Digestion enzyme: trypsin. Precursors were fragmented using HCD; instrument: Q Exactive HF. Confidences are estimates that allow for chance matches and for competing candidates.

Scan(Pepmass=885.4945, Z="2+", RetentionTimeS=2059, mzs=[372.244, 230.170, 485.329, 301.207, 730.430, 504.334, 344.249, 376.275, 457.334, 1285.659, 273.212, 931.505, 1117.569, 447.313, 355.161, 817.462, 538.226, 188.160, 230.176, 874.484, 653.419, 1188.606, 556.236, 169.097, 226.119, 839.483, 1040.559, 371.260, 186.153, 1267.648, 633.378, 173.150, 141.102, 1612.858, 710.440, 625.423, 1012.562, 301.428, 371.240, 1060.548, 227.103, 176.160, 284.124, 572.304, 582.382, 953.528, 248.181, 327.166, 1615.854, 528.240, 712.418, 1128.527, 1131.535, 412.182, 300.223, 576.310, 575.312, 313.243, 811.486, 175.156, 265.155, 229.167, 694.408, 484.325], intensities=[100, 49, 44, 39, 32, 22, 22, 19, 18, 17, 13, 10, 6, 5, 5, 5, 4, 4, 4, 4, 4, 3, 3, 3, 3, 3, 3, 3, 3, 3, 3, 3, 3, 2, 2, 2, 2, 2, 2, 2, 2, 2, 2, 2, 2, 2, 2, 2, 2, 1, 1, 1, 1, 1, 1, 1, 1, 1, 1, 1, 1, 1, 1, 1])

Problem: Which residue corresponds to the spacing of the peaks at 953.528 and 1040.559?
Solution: Taking the difference yields 87.031, in agreement with serine (S), residue mass 87.032.

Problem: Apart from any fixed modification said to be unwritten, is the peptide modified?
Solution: Yes; a TMT 6/10/11-plex tag on the N-terminus and a TMT 6/10/11-plex tag on K15.

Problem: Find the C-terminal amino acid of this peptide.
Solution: Lysine (K).

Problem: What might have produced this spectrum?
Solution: (+229.16)-AALPAGEGGSPEGAK(+229.16) (confidence 0.99)

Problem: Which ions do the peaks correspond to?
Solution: y1 +K(+229.16) (376.28), y2 +A (447.31), y3 +G (504.33), y4 +E (633.38), y5 +P (730.43), y6 +S (817.46), y7 +G (874.48), y8 +G (931.51), y9 +E (1060.55), y10 +G (1117.57), y11 +A (1188.61), y12 +P (1285.66), b1 +(+229.16)-A (301.21), b2 +A (372.24), b3 +L (485.33), b4 +P (582.38), b5 +A (653.42), b6 +G (710.44), b7 +E (839.48), b9 +GG (953.53), b10 +S (1040.56), y5-18 (712.42), y12-18 (1267.65), a1 (273.21), a2 (344.25), a3 (457.33), a5 (625.42), a7 (811.49), a10 (1012.56), int PA-28 (141.10), int PA (169.10), int PAG (226.12), int PE (227.10), int PEG (284.12), int PAGE (355.16), int PAGEG (412.18), cleaved tag (230.17)

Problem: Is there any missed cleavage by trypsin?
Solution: The peptide contains none.